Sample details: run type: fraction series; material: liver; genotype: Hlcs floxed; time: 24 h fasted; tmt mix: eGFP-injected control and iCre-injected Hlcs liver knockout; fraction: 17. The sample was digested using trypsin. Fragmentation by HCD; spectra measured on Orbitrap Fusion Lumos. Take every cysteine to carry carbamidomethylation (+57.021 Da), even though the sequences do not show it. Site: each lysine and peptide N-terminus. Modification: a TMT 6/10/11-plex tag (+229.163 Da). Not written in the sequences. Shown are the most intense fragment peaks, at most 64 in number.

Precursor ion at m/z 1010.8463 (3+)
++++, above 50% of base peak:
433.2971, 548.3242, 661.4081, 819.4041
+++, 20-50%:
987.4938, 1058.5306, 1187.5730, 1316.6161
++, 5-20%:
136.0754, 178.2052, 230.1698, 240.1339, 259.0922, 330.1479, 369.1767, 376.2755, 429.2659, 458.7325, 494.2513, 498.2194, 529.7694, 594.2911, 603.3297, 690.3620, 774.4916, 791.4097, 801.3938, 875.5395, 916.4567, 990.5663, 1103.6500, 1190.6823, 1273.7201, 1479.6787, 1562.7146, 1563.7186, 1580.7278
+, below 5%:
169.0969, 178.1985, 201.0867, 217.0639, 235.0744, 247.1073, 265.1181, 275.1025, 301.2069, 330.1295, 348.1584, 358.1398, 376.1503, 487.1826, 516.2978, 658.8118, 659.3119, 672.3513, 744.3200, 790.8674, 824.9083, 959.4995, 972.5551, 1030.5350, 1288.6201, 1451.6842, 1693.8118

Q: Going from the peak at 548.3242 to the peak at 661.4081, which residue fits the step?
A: The gap comes to 113.0839. The residue that fits is leucine or isoleucine (L/I), residue mass 113.0841.

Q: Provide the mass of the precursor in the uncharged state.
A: M = (m/z − 1.00728) × 3 = 3029.517 Da.

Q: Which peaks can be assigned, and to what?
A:
  376.2755 y1
  433.2971 y2
  548.3242 y3
  661.4081 y4
  774.4916 y5
  875.5395 y6
  990.5663 y7
  1103.6500 y8
  1190.6823 y9
  301.2069 b1
  429.2659 b2
  516.2978 b3
  603.3297 b4
  690.3620 b5
  819.4041 b6
  916.4567 b7
  987.4938 b8
  1058.5306 b9
  1187.5730 b10
  1316.6161 b11
  1479.6787 b12
  1580.7278 b13
  1693.8118 b14
  972.5551 y7-H2O
  1273.7201 y10-CH4SO
  672.3513 b5-H2O
  801.3938 b6-H2O
  1562.7146 b13-H2O
  791.4097 a6
  959.4995 a8
  1030.5350 a9
  1288.6201 a11
  1451.6842 a12
  169.0969 int PA
  201.0867 int AE
  217.0639 int M(+15.99)S-H2O
  235.0744 int M(+15.99)S
  240.1339 int PAA
  247.1073 int YT-H2O
  259.0922 int EE
  265.1181 int YT
  330.1295 int AEE
  330.1479 int LM(+15.99)S-H2O
  348.1584 int LM(+15.99)S
  369.1767 int EPAA
  498.2194 int PAAEE
  136.0754 Y immonium
  230.1698 cleaved tag
  1563.7186 b13-H2O 13C

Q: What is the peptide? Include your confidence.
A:
  AQSSSEPAAEEYTLM(+15.99)SIDTIIN(+0.98)GK - firm, 99%

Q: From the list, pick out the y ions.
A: y1, y2, y3, y4, y5, y6, y7, y8 and y9.

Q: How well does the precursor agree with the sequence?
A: The calculated m/z comes out at 1010.8458, for an error of +0.5 ppm.

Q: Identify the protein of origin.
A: Glutamate--cysteine ligase catalytic subunit (Gclc, P97494), residues 504 to 527.